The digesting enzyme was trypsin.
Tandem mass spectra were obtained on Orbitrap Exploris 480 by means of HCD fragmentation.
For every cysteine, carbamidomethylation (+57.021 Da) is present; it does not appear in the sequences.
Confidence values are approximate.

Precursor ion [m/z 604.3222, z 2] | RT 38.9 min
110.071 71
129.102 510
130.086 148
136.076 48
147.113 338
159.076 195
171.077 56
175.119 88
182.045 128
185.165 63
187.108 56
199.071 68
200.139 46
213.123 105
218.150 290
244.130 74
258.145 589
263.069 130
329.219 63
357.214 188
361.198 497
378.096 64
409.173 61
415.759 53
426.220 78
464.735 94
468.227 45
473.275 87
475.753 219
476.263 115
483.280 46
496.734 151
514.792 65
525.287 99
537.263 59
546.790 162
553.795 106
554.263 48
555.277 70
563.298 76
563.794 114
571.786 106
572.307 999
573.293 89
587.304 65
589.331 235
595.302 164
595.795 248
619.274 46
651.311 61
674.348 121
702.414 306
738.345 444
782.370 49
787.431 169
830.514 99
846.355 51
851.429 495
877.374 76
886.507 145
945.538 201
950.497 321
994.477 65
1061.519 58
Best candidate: TGVVLSNKM(ox)DK
Confidence: almost certain, 99%
Could also be: none found
Modifications: oxidation on M9 | Elemental formula: C50H90N14O18S | Error: +1.7 ppm | Bonds covered: 8 of 10 | Protein match: Small ribosomal subunit protein uS17 (rpsQ, A0A3E4NMX8) | Position in protein: 15-25 | Precursor neutral mass: 1206.630 Da
Explained peaks:
| m/z | ion |
|---|---|
| 258.145 | b(3) |
| 129.102 | y(1)-H2O |
| 851.429 | y(7) |
| 738.345 | y(6) |
| 147.113 | y(1) |
| 950.497 | y(8) |
| 475.753 | y(8)++ |
| 159.076 | b(2) |
| 357.214 | b(4) |
| 787.431 | y(7)-CH4SO |
| 130.086 | y(1)-NH3 |
| 674.348 | y(6)-CH4SO |
| 553.795 | y(10)++ |
| 525.287 | y(9)++ |
| 473.275 | y(4)-CH4SO |
| 426.220 | y(7)++ |
| 244.130 | y(2)-H2O |
| 329.219 | a(4) |
| 409.173 | y(3) |
| 651.311 | y(5) |
Likely co-fragmented peptide: DM(ox)DKLSNGLAK (2+, m/z 604.30): y(2) 218.150, b(2) 263.069, b(3) 378.096, y(6) 589.331, b(5) 619.274, y(7) 702.414, y(8) 830.514, b(8) 877.374, y(9) 945.538